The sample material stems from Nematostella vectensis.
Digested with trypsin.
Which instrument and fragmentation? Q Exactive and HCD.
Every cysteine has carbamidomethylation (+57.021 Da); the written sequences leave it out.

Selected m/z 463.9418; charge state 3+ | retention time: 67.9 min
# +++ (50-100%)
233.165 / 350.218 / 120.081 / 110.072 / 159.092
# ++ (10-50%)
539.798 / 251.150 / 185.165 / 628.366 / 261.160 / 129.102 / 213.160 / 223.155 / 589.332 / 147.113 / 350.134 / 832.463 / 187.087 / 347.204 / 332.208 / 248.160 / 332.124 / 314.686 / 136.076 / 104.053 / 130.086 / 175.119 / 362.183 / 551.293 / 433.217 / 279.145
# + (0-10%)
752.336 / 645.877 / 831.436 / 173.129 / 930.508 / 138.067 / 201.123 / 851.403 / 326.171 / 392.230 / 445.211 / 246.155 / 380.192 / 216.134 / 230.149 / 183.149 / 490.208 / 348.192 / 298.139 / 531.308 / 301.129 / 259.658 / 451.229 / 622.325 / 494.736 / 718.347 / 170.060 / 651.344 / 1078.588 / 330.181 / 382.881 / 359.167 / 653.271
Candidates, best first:
1. VLVPYRDSVLTK, near certain
Chemical formula: C64H108N16O18
Calculated mass: 1388.8028 Da
Share of listed intensity explained: 25%
Bonds covered: 6 of 11
Protein match: Kinesin-like protein 6 (NEMVEDRAFT_v1g245960, A7SL10)
Location: 304-315
Species: Nematostella vectensis
Residues the ladder does not order: P4-S8, V9-L10
Fragment ions:
147.113	y1
248.160	y2
1078.588	y9
539.798	y9 2+
589.332	y10 2+
645.877	y11 2+
213.160	b2
930.508	b8
129.102	y1-H2O
130.086	y1-NH3
230.149	y2-H2O
185.165	a2
359.167	int RDS
718.347	int PYRDSV
136.076	immonium Y